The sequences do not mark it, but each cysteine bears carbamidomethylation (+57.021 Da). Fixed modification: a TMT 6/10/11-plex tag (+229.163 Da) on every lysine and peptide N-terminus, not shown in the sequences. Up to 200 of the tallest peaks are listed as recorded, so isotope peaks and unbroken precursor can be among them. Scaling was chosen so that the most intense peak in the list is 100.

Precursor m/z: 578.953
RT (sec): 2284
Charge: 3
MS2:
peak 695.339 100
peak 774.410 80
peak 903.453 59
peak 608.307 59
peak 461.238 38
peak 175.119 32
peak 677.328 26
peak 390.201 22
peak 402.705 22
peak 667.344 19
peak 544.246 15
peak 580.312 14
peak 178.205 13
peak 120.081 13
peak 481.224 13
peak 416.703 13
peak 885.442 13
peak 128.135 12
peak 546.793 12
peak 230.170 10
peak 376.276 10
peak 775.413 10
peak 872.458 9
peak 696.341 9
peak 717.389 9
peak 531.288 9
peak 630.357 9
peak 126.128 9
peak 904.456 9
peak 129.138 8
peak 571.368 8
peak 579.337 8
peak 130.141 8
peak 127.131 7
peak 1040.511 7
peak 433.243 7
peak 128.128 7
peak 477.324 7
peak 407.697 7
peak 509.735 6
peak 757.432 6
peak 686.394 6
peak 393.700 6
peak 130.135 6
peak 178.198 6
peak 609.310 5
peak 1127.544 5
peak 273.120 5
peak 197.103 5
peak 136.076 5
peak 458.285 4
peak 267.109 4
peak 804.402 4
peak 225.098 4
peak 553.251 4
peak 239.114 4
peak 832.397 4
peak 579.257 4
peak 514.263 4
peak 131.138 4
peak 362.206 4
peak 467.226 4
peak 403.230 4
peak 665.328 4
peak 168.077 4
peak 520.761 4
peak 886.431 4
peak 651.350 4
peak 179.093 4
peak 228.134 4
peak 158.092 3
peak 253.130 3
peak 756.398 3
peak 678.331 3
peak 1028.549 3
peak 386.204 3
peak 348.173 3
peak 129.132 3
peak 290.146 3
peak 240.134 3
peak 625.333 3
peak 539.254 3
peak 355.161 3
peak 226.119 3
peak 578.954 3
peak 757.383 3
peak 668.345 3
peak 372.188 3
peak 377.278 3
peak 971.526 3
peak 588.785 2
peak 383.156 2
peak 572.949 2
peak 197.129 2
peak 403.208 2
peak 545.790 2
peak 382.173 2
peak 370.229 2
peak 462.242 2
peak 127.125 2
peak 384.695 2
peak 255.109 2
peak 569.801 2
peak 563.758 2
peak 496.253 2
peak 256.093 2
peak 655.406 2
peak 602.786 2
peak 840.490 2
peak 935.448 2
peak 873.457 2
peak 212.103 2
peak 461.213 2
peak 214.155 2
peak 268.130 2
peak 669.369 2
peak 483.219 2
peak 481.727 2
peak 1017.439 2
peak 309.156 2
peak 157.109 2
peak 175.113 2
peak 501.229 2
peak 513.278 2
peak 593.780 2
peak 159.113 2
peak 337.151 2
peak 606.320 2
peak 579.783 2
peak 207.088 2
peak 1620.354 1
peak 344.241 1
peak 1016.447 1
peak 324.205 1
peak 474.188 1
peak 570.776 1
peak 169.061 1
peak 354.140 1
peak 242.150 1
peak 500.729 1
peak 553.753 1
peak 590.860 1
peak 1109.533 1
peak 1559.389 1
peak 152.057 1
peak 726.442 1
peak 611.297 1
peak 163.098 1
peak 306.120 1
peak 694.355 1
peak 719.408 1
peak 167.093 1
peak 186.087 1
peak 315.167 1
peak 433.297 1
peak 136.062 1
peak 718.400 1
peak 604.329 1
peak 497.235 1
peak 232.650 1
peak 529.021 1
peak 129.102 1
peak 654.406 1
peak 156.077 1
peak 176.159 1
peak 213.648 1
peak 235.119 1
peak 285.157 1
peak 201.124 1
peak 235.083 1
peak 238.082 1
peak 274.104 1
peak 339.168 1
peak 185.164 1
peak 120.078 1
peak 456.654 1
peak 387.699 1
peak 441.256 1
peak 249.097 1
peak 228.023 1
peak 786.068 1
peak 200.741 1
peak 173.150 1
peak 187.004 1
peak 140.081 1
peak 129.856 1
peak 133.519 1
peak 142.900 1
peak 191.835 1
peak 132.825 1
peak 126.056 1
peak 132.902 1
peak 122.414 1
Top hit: CAFSHEGSVQLDR (confidence 99%)
PTMs: only the fixed ones; Calculated mass: 1733.8358 Da
Identified fragments: b4 = 695.339, y7 = 774.410, y8 = 903.453, b3 = 608.307, b2 = 461.238, y1 = 175.119, b4-H2O = 677.328, b1 = 390.201, a4 = 667.344, b8-H2O 2+ = 544.246, Imm-F = 120.081, b6 2+ = 481.224, b5 2+ = 416.703, y8-H2O = 885.442, reporter = 128.135, intact tag = 230.170, y7 M+1 = 775.413, b4 M+1 = 696.341, y6 = 717.389, y4 = 531.288, y5 = 630.357, reporter = 126.128, y8 M+1 = 904.456, reporter = 129.138, reporter = 130.141, reporter = 127.131, y9 = 1040.511, a2 = 433.243, reporter = 128.128, b5-H2O 2+ = 407.697, b7 2+ = 509.735, reporter = 130.135, b3 M+1 = 609.310, y10 = 1127.544, y2-NH3 = 273.120, internal-SH-CO = 197.103, internal-HE = 267.109, a5 = 804.402, internal-SH = 225.098, b8 2+ = 553.251, internal-HE-CO = 239.114, b5 = 832.397, y4-NH3 = 514.263, reporter = 131.138, a1 = 362.206, y3 = 403.230, y9 2+ = 520.761, y8-NH3 = 886.431, internal-VQ = 228.134, y1-NH3 = 158.092, y7-H2O = 756.398, b4-H2O M+1 = 678.331, y3-NH3 = 386.204, reporter = 129.132, y2 = 290.146, precursor 3+ = 578.954, y7-NH3 = 757.383, a4 M+1 = 668.345, internal-GSVQ = 372.188, precursor-H2O 3+ = 572.949, b2 M+1 = 462.242, reporter = 127.125, internal-EGS-H2O = 256.093, b9 2+ = 602.786, internal-QL-CO = 214.155, b6 2+ M+1 = 481.727, y1-H2O = 157.109, b7-H2O 2+ M+1 = 501.229, y4-H2O = 513.278, b9-H2O 2+ = 593.780, internal-SH-H2O = 207.088, internal-SHE = 354.140, internal-QL = 242.150, b7-H2O 2+ = 500.729, b8 2+ M+1 = 553.753, y10-H2O = 1109.533, internal-SVQ = 315.167, internal-EGS = 274.104, internal-HE-H2O = 249.097

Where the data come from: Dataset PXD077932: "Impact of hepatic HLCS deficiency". Source organism: Mus musculus. Conditions of this sample: run type: fraction series; material: liver; genotype: Hlcs floxed; time: 24 h fasted; tmt mix: eGFP-injected control and iCre-injected Hlcs liver knockout; fraction: 18. Cleaved with trypsin. MS2 spectra: HCD, acquired on Orbitrap Fusion Lumos.